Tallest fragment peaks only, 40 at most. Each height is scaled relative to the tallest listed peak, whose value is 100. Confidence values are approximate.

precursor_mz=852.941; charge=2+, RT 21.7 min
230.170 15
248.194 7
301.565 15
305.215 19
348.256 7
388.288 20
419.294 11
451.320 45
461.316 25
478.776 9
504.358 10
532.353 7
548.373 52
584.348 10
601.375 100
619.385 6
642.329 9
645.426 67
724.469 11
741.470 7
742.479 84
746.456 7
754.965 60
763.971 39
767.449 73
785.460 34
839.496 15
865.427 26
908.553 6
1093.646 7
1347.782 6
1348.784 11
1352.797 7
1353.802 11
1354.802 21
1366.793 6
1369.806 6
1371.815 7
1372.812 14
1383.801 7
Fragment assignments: y1 = 451.320, y2 = 548.373, y3 = 645.426, y4 = 742.479, b1 = 461.316, b2 = 532.353, y4-H2O = 724.469, y6-H3PO4 = 908.553, b3-H3PO4 = 601.375, b5-H3PO4 = 865.427, a2 = 504.358, cleaved tag = 305.215
Rank 1: (tmtpro)-RAS(ph)PS(ph)PPPK(tmtpro), 0.99
Formula: C57[13C]14H121N15[15N]4O24P2; Calculated monoisotopic mass: 1703.8658 Da; Explained intensity: 50%; Bond coverage: 6 of 8; Precursor neutral mass: 1703.867 Da

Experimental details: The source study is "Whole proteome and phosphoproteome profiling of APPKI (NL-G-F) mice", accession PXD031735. The sample is from Mus musculus. Conditions of this sample: material: brain. Protease for the digest: trypsin. Fragment spectra were generated by HCD and measured on Q Exactive HF.